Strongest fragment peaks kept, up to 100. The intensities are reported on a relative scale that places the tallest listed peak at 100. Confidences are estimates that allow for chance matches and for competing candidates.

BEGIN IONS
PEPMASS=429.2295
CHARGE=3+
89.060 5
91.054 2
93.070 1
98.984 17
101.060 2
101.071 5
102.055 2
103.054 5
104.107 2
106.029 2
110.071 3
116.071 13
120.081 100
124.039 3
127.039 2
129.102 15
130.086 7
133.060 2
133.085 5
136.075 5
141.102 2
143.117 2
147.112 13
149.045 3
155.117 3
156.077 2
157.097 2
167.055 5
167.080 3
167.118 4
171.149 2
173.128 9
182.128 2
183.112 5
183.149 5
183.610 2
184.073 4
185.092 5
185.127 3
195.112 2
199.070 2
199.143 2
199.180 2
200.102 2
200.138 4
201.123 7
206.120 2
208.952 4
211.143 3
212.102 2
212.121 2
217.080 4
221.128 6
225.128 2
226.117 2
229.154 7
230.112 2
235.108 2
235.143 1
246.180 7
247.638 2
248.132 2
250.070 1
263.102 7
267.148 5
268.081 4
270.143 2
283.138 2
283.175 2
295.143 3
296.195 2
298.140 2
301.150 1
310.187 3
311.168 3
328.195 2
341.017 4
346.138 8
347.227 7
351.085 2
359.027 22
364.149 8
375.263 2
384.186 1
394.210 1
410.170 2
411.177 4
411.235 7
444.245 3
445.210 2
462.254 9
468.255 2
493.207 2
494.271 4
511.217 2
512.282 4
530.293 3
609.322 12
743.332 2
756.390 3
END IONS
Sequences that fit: {"KAQTTFFDTVK": "firm, 99%"}
Modifications: none; Elemental formula: C59H92N14O18; Share of listed intensity explained: 58%; Bond coverage: 8 of 10; Observed mass: 1284.667 Da
Annotated peaks:
101.07: Imm-Q
120.08: Imm-F
129.10: y1-H2O
130.09: y1-NH3
147.11: y1
173.13: int. TV-CO
182.13: b2-H2O
183.11: b2-NH3
199.07: int. DT-H2O
200.10: int. AQ
200.14: b2
201.12: int. TV
206.12: b4-H2O++
212.10: int. QT-H2O
217.08: int. DT
229.15: y2-NH3
230.11: int. QT
235.11: int. FD-CO
246.18: y2
263.10: int. FD
267.15: int. FF-CO
283.14: int. AQT-H2O
295.14: int. FF
301.15: int. AQT
310.19: b3-H2O
311.17: b3-NH3
328.20: b3
346.14: int. FDT-H2O
347.23: y3
364.15: int. FDT
410.17: int. FFD
411.24: b4-H2O
444.25: y4-H2O
462.25: y4
511.22: int. TFFD
512.28: b5-H2O
530.29: b5
609.32: y5
756.39: y6

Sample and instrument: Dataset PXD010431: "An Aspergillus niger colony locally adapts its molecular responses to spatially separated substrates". The sample was sourced from Aspergillus niger. Digestion enzyme: trypsin. Run on Q Exactive.